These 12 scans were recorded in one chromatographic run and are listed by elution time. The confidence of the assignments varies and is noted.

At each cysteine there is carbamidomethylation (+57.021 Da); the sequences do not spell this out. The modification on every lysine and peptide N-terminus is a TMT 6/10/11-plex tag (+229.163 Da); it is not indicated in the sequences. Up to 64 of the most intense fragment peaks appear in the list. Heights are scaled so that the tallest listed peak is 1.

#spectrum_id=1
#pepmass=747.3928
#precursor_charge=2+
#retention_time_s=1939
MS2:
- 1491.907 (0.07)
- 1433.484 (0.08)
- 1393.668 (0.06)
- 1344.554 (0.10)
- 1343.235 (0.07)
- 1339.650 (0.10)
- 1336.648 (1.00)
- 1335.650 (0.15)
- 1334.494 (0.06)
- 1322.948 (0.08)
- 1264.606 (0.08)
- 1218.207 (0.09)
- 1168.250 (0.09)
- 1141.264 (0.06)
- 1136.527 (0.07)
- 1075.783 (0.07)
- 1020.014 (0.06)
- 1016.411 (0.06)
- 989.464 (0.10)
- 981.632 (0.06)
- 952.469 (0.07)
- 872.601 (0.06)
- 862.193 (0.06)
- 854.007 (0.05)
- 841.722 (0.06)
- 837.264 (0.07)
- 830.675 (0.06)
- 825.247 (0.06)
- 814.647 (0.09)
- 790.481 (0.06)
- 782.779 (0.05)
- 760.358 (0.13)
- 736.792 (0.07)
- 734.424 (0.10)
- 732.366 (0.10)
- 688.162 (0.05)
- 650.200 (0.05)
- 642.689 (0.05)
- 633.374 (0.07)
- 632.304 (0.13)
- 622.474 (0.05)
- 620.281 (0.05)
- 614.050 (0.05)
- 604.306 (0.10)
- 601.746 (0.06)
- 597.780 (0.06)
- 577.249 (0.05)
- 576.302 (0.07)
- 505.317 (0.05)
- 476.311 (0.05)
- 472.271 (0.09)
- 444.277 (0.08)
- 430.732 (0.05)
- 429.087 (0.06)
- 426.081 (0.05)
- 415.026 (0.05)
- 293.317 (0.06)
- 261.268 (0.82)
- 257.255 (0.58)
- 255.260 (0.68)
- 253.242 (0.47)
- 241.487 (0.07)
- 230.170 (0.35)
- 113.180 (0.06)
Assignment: GGGACQTQEK (confidence 0.90)
Elemental formula: C55[13C]8H106N16[15N]2O21S
Cleavages seen: 6 of 9
Measured neutral mass: 1492.771 Da
Order not fixed by the main ion series: G2-A4, E9-K10
Peak annotations: 230.170 = tag ion; 444.277 = a4; 472.271 = b4; 505.317 = y2; 604.306 = y9^2; 632.304 = b5; 633.374 = y3; 732.366 = a6; 734.424 = y4; 760.358 = b6; 989.464 = b8

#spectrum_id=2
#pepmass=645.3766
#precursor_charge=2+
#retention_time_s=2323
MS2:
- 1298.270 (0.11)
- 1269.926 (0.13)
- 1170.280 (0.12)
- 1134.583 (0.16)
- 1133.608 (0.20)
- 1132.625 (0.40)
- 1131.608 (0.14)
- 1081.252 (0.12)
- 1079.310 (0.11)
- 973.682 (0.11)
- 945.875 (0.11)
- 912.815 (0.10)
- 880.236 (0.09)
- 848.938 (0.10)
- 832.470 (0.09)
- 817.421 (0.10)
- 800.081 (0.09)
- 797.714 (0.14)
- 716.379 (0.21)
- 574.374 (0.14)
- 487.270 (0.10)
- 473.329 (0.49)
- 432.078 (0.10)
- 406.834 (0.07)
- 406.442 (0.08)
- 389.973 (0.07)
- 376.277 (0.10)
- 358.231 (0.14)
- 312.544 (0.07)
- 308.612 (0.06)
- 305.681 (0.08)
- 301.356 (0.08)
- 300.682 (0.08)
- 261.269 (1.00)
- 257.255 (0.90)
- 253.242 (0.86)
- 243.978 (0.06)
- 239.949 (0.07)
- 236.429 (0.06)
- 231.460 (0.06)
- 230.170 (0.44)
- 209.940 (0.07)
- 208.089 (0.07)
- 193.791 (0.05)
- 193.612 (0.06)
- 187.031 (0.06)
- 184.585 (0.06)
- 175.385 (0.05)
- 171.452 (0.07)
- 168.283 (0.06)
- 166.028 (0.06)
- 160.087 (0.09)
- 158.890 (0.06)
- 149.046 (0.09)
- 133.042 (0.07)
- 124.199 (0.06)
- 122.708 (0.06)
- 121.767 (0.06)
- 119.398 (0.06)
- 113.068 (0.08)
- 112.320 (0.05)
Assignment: QETQTPK (confidence 0.90)
Elemental formula: C50[13C]8H98N12[15N]2O18
Cleavages seen: 5 of 6
Measured neutral mass: 1288.739 Da
Order not fixed by the main ion series: T3-Q4
Peak annotations: 230.170 = tag ion; 358.231 = b1; 376.277 = y1; 473.329 = y2; 487.270 = b2; 574.374 = y3; 716.379 = b4; 817.421 = b5

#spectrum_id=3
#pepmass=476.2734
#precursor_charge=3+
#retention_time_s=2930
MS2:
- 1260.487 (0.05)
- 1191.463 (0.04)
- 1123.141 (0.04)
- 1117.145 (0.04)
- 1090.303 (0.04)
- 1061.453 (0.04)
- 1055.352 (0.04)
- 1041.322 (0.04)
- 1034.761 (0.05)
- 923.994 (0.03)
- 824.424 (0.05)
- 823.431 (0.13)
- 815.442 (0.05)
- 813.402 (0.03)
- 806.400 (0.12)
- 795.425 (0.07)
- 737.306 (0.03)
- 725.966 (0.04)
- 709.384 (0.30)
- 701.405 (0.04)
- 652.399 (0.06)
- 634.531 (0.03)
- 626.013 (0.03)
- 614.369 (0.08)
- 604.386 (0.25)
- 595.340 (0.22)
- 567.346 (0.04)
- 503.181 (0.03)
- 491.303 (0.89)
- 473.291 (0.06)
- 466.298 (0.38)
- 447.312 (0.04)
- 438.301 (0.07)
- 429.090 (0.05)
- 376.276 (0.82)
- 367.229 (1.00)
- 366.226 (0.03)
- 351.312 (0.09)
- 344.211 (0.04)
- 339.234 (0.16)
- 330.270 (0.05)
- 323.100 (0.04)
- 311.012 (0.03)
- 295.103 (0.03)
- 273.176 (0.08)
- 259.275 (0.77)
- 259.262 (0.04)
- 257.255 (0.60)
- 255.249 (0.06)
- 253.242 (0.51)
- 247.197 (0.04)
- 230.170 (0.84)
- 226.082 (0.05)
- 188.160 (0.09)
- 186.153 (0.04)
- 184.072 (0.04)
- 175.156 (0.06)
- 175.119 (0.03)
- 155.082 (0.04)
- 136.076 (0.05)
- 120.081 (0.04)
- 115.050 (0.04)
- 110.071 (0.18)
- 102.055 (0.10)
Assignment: HVENNLDK (confidence 0.99)
Elemental formula: C56[13C]8H105N15[15N]2O19
Cleavages seen: 7 of 7
Measured neutral mass: 1425.798 Da
Order not fixed by the main ion series: none
Peak annotations: 102.055 = imm E; 110.071 = imm H; 230.170 = tag ion; 339.234 = a1; 367.229 = b1; 376.276 = y1; 438.301 = a2; 466.298 = b2; 473.291 = y2-H2O; 491.303 = y2; 567.346 = a3; 595.340 = b3; 604.386 = y3; 701.405 = y4-NH3; 709.384 = b4; 806.400 = b5-NH3; 815.442 = y5-NH3; 823.431 = b5

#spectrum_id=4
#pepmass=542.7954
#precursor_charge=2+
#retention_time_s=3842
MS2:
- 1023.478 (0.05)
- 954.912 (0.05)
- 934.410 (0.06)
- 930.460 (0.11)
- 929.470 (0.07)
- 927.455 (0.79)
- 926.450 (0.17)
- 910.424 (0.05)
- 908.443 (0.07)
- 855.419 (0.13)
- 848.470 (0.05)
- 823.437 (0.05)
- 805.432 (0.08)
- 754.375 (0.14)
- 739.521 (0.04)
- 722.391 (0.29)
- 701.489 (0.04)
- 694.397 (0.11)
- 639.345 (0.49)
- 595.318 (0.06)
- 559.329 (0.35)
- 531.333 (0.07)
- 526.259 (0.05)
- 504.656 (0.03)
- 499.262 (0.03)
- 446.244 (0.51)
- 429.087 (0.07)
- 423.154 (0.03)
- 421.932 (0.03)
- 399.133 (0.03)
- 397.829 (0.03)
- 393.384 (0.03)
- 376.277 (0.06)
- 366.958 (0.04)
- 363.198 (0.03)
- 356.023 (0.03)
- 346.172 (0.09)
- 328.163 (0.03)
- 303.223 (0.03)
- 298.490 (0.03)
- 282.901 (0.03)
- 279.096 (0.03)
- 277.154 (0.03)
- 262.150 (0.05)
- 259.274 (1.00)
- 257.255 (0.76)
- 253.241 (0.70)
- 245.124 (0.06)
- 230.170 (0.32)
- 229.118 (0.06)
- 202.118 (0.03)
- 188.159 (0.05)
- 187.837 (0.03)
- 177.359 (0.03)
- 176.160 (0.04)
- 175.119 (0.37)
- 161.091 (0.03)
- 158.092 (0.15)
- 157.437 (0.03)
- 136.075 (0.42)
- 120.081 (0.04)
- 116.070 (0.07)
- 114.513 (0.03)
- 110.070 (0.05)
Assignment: TDLYTSR (confidence 0.99)
Elemental formula: C44[13C]4H78N11[15N]O16
Cleavages seen: 6 of 6
Measured neutral mass: 1083.576 Da
Order not fixed by the main ion series: none
Peak annotations: 136.075 = imm Y; 158.092 = y1-NH3; 175.119 = y1; 230.170 = tag ion; 245.124 = y2-NH3; 262.150 = y2; 303.223 = a1; 346.172 = y3-NH3; 363.198 = y3; 446.244 = b2; 526.259 = y4; 531.333 = a3; 559.329 = b3; 639.345 = y5; 694.397 = a4; 722.391 = b4; 754.375 = y6; 805.432 = b5-H2O; 823.437 = b5

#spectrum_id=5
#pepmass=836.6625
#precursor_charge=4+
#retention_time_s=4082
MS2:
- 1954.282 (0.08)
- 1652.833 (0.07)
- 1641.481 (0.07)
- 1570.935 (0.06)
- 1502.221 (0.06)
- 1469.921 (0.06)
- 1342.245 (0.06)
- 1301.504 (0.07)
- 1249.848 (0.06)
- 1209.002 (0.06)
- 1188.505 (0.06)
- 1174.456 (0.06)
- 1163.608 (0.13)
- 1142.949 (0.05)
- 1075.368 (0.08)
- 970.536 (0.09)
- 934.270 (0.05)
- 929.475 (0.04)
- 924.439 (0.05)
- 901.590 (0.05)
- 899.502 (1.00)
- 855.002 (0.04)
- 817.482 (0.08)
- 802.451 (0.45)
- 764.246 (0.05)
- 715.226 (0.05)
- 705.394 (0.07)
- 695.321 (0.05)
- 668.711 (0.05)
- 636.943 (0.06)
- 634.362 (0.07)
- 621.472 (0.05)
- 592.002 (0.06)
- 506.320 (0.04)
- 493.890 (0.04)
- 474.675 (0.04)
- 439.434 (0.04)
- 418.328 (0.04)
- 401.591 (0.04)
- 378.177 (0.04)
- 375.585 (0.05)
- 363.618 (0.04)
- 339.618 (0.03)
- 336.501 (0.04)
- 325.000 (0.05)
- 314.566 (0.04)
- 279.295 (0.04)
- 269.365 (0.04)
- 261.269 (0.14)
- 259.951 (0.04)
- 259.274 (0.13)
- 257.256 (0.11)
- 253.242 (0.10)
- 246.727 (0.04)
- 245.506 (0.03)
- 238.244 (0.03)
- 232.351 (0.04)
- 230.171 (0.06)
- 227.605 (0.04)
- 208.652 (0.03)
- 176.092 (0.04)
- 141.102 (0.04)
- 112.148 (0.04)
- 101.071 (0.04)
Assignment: DKDMGSAHEDSAQEGQTQAPPAEEK (confidence 0.90)
Elemental formula: C130[13C]12H226N35[15N]3O52S
Cleavages seen: 7 of 24
Measured neutral mass: 3342.621 Da
Order not fixed by the main ion series: D1-D3, M4-A7, H8-Q18, E23-K25
Peak annotations: 101.071 = imm Q; 230.171 = tag ion; 634.362 = y3; 705.394 = y4; 802.451 = y5; 817.482 = b3; 899.502 = y6; 970.536 = y7; 1163.608 = b7

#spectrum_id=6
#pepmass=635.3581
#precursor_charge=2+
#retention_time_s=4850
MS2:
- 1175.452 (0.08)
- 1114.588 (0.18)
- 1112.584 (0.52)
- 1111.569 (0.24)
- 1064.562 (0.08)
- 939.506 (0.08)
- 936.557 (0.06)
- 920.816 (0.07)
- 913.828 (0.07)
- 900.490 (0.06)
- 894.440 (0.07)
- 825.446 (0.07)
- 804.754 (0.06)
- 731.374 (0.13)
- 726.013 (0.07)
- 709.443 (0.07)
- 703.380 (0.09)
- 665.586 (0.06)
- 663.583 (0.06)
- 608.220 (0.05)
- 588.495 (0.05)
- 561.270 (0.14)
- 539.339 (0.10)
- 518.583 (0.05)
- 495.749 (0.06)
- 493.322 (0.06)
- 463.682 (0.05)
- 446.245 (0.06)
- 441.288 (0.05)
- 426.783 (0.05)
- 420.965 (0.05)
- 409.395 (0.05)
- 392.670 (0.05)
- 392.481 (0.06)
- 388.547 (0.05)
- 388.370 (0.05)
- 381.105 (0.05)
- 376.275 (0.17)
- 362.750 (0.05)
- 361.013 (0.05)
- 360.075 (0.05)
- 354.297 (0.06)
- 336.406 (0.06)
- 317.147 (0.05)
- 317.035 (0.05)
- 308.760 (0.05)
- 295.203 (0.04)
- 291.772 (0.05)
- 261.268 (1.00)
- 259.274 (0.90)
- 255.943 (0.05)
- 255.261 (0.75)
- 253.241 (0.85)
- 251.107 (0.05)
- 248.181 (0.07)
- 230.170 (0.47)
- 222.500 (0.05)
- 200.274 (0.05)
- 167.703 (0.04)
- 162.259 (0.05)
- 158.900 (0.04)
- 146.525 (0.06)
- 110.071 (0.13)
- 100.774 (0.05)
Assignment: TDDGIYK (confidence 0.90)
Elemental formula: C51[13C]8H94N10[15N]2O18
Cleavages seen: 5 of 6
Measured neutral mass: 1268.702 Da
Order not fixed by the main ion series: G4-I5
Peak annotations: 230.170 = tag ion; 376.275 = y1; 446.245 = b2; 539.339 = y2; 561.270 = b3; 703.380 = a5; 709.443 = y4; 731.374 = b5; 894.440 = b6; 939.506 = y6

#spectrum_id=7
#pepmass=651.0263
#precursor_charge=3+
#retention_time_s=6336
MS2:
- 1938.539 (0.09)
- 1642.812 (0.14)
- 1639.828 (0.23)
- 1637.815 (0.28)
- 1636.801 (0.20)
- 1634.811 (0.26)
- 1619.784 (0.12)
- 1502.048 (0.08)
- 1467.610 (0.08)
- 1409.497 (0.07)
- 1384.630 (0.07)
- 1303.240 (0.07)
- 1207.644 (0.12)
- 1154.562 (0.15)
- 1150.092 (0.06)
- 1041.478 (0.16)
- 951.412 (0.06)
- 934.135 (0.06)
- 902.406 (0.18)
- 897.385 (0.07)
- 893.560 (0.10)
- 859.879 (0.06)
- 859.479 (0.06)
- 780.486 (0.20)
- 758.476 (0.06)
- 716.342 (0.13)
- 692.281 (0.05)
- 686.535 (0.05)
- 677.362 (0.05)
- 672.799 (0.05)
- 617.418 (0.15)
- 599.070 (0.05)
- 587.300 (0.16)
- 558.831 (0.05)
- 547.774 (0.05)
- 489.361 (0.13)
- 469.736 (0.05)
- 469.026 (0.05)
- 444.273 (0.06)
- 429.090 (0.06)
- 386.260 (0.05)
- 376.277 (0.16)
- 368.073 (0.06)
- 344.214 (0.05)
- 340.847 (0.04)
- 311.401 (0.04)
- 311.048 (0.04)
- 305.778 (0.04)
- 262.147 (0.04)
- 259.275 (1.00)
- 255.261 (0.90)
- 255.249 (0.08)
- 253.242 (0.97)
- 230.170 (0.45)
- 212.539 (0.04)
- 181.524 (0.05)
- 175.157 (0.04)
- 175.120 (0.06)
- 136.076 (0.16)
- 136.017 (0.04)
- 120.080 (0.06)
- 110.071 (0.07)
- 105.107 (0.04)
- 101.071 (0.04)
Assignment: NQDEADRLYQLK (confidence 0.99)
Elemental formula: C79[13C]8H141N21[15N]2O27
Cleavages seen: 9 of 11
Measured neutral mass: 1950.057 Da
Order not fixed by the main ion series: Q2-D3, A5-D6
Peak annotations: 101.071 = imm Q; 136.076 = imm Y; 230.170 = tag ion; 344.214 = b1; 376.277 = y1; 444.273 = a2; 489.361 = y2; 587.300 = b3; 617.418 = y3; 716.342 = b4; 780.486 = y4; 893.560 = y5; 902.406 = b6; 1041.478 = b7-NH3; 1154.562 = b8-NH3

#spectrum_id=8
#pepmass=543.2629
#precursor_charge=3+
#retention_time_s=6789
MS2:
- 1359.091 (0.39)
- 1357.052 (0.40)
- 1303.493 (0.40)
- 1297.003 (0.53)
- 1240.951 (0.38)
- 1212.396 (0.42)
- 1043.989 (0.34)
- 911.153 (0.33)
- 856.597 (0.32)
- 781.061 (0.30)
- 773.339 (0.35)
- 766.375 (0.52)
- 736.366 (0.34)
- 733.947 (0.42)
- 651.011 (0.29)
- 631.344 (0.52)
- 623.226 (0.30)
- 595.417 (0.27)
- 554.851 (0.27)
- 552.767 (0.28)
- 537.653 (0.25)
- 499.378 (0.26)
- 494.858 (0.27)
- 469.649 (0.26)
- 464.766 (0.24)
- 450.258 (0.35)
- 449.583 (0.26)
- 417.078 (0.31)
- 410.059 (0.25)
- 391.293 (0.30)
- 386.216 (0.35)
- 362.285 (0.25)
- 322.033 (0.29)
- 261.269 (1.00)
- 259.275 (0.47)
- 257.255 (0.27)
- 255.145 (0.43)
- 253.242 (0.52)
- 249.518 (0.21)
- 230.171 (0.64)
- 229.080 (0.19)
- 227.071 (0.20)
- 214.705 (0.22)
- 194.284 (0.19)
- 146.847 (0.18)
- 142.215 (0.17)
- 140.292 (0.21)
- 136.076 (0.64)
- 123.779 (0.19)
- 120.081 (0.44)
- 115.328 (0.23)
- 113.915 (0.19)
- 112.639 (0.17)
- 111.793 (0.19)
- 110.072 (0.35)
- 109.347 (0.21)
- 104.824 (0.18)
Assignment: GYVGCFVDDPNR (confidence 0.90)
Elemental formula: C68[13C]4H107N18[15N]O22S
Cleavages seen: 3 of 11
Measured neutral mass: 1626.767 Da
Order not fixed by the main ion series: G1-Y2, V3-C5, F6-D9, P10-R12
Peak annotations: 120.081 = imm F; 136.076 = imm Y; 230.171 = tag ion; 386.216 = y3; 450.258 = b2; 766.375 = b5

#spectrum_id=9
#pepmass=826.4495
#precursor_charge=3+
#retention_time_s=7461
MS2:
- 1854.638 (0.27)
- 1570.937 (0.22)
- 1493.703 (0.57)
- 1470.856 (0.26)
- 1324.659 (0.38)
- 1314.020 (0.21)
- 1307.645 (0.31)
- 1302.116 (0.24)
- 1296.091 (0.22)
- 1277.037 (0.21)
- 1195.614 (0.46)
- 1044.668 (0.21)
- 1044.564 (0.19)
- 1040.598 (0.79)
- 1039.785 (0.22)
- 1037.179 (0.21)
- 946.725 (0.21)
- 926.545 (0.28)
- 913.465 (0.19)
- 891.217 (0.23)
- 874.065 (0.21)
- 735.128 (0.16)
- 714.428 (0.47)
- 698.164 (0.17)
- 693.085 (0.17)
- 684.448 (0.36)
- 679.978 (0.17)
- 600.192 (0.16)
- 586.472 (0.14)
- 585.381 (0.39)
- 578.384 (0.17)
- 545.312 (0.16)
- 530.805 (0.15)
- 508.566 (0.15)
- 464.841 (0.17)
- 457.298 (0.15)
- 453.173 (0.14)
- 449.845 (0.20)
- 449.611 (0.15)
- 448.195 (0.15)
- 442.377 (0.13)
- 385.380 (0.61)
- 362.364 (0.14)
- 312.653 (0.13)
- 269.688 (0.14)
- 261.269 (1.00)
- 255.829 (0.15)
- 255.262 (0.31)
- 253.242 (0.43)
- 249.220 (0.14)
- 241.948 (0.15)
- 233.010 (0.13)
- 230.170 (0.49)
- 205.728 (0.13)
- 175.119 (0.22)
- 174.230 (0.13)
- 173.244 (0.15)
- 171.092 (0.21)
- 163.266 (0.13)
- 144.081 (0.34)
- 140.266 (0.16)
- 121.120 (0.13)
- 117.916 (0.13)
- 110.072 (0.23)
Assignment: ILEVNGANIENETHQQVIAR (confidence 0.90)
Elemental formula: C103[13C]4H178N31[15N]O35
Cleavages seen: 8 of 19
Measured neutral mass: 2476.327 Da
Order not fixed by the main ion series: I1-E3, N5-A7, N11-H14, Q15-A19
Peak annotations: 110.072 = imm H; 175.119 = y1; 230.170 = tag ion; 585.381 = b3; 684.448 = b4; 714.428 = y6; 926.545 = b7; 1040.598 = b8; 1195.614 = y10; 1307.645 = y11-NH3; 1324.659 = y11

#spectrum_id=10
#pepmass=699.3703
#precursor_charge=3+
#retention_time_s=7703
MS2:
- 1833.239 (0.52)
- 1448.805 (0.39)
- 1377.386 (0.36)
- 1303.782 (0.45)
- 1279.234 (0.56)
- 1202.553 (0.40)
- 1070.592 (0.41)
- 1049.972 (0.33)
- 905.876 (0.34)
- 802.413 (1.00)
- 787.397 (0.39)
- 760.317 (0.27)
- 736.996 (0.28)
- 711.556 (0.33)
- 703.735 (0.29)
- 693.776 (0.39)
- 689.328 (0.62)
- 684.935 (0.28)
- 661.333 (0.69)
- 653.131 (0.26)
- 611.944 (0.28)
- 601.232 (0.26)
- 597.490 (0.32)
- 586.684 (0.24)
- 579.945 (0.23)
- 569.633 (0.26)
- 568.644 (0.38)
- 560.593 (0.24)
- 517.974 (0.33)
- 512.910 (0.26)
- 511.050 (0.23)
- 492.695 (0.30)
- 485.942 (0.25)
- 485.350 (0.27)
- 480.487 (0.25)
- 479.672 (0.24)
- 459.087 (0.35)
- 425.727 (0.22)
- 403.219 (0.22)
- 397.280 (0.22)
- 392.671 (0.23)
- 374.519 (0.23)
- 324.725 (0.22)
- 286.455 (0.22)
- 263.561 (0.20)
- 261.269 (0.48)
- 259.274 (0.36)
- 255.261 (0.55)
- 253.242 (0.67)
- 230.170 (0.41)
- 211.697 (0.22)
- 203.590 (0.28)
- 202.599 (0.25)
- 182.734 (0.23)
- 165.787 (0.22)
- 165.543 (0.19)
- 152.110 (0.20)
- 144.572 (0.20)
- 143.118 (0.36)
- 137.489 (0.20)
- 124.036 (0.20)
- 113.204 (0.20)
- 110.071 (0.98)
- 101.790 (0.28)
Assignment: EDGSAIHSAIVEVAQNAR (confidence 0.60)
Measured neutral mass: 2095.089 Da
Peak annotations: 110.071 = imm H; 230.170 = tag ion; 661.333 = a5; 689.328 = b5; 787.397 = y7; 802.413 = b6; 1070.592 = y10

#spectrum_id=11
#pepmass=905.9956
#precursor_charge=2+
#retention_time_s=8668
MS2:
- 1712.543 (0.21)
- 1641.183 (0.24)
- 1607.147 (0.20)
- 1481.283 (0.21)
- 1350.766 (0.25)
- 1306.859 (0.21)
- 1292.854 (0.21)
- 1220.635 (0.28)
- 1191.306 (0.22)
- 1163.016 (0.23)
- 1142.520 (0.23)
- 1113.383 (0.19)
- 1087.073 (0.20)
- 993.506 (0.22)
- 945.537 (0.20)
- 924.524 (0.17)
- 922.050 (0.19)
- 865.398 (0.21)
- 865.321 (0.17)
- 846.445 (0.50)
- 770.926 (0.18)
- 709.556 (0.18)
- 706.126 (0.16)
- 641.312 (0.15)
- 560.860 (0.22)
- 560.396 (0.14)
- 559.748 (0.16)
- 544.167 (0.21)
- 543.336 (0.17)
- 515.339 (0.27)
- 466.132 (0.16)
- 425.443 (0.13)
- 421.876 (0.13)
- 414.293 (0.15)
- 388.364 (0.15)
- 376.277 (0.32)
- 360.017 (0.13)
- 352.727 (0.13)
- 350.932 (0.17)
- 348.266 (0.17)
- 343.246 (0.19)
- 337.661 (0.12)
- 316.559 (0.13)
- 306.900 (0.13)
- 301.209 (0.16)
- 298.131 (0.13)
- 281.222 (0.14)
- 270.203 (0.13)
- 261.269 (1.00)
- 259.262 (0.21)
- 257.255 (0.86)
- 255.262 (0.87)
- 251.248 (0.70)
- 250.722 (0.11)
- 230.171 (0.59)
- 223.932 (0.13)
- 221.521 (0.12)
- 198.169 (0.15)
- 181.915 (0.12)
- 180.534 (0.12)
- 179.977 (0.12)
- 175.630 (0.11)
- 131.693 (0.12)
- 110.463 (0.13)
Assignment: ALETSDFEEAIK (confidence 0.90)
Elemental formula: C75[13C]8H133N15[15N]2O27
Cleavages seen: 7 of 11
Measured neutral mass: 1809.977 Da
Order not fixed by the main ion series: T4-D6, A10-I11
Peak annotations: 230.171 = tag ion; 301.209 = b1; 376.277 = y1; 414.293 = b2; 515.339 = a3; 543.336 = b3; 560.396 = y3; 846.445 = b6; 993.506 = b7

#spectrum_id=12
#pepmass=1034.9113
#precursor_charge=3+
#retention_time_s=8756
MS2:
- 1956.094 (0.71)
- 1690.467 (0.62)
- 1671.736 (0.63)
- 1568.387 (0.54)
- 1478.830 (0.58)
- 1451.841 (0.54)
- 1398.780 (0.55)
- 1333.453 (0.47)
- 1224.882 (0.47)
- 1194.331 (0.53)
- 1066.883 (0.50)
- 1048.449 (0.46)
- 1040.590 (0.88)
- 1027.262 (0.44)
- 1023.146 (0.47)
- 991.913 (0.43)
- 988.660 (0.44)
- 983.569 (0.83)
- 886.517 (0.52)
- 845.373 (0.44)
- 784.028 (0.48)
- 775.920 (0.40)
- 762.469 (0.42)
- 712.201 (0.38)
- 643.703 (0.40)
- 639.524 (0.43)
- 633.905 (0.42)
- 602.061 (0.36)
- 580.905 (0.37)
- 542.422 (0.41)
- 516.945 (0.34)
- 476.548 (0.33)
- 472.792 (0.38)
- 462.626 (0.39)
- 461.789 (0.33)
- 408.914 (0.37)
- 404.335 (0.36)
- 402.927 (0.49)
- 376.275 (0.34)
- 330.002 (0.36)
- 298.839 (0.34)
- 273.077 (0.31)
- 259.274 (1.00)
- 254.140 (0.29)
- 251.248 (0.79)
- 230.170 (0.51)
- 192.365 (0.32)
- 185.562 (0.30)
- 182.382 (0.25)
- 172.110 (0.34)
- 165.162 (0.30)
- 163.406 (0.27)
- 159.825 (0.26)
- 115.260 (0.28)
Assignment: VEIKDEPEPEPEVLGPPNGLEK (confidence 0.90)
Elemental formula: C131[13C]12H231N28[15N]3O44
Cleavages seen: 6 of 21
Measured neutral mass: 3101.712 Da
Order not fixed by the main ion series: V1-E8, P9-E10, P11-L14, P17-E21
Peak annotations: 230.170 = tag ion; 376.275 = y1; 886.517 = y6; 983.569 = y7; 1040.590 = y8; 1398.780 = b8; 1478.830 = y12

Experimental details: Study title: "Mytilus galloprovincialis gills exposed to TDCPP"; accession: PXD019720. Organism of origin: Mytilus galloprovincialis. Recorded for this sample: run type: fraction series; material: gills; mixed conditions: control, solvent control (acetone) and TDCPP 10 µg/L at 7 and 28 days; extract: high pH reversed-phase peptide fraction; fraction: fraction 3. The protein sample was treated with trypsin for digestion. Source instrument: LTQ Orbitrap Elite.